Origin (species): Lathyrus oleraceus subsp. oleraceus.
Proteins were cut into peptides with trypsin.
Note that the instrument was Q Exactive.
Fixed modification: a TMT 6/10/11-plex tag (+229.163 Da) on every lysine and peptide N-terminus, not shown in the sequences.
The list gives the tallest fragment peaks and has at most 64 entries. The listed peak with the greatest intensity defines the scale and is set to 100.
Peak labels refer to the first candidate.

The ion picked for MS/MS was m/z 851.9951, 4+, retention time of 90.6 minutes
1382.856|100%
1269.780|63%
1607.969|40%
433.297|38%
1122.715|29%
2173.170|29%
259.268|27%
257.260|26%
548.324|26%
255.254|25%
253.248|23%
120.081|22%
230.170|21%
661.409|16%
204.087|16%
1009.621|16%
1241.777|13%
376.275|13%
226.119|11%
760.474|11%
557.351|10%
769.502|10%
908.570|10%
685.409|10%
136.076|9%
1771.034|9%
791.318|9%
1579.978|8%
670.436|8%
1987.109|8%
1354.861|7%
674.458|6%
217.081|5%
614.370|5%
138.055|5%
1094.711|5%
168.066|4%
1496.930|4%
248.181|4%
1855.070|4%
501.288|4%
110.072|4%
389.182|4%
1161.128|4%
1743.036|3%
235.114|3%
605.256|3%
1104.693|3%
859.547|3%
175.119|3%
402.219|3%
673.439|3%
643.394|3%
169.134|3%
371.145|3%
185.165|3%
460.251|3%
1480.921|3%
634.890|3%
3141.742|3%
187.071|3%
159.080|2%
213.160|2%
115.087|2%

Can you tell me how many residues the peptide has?
A total of 24 residues.

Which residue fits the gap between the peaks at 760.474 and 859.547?
A gap of 99.073 fits valine (V), residue mass 99.068.

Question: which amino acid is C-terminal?
That is lysine (K).

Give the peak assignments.
y1 +K = 376.275, y2 +G = 433.297, y3 +N(deam) = 548.324, y4 +L = 661.409, y5 +V = 760.474, y6 +V = 859.547, b2 +SK = 674.458, b4 +PH = 908.570, b5 +T = 1009.621, b6 +L = 1122.715, b7 +F = 1269.780, b8 +L = 1382.856, b10 +PQ = 1607.969, b11 +Y = 1771.034, b13 +TD = 1987.109, b15 +AD = 2173.170, y4-H2O = 643.394, b6-H2O = 1104.693, a6 = 1094.711, a7 = 1241.777, a8 = 1354.861, a10 = 1579.978, a11 = 1743.036, int(LV-CO) = 185.165, int(DA) = 187.071, int(LV) = 213.160, int(TD) = 217.081, int(PQ) = 226.119, int(PQY) = 389.182, int(PQYTD) = 605.256, imm H = 110.072, imm F = 120.081, imm Y = 136.076, cleaved tag = 230.170

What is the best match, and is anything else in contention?
SKPHTLFLPQYTDADFILVVLN(deam)GK 0.99

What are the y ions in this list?
y1, y2, y3, y4, y5 and y6.

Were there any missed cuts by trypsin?
Missed sites: 0.